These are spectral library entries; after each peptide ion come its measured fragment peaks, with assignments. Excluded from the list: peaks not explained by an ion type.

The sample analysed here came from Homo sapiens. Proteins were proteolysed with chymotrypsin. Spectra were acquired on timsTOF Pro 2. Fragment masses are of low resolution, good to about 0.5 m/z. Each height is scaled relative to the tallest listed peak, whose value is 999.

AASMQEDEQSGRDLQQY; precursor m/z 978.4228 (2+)
292.2	85	y2-H2O
310.2	242	y2
343.2	73	b4-H2O
421.2	77	y3-NH3
438.2	266	y3
489.2	170	b5
618.3	73	b6
649.3	71	y5-NH3
666.3	122	y5
733.3	100	b7
798.4	138	y13^2+
823.9	287	b15^2+
879.4	121	y7
887.9	999	b16^2+
966.5	208	y8
967.5	90	y8 isotope
969.9	373	prec-H2O^2+
970.4	500	prec-NH3^2+
1223.5	69	y10
1518.6	79	b14
Reliability: confident

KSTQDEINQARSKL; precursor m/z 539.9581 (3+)
347.3	193	y3
465.2	165	y8^2+
503.4	159	y4
534.3	146	prec-H2O^3+
560.3	541	b5
574.4	424	y5
575.4	149	y5 isotope
587.3	230	y10^2+
636.3	167	b11^2+
672.3	176	b6-NH3
689.3	999	b6
690.3	314	b6 isotope
701.9	478	y12^2+
702.4	146	y6
743.9	480	b13^2+
745.4	916	y13^2+
802.4	478	b7
816.5	586	y7
Reliability: confident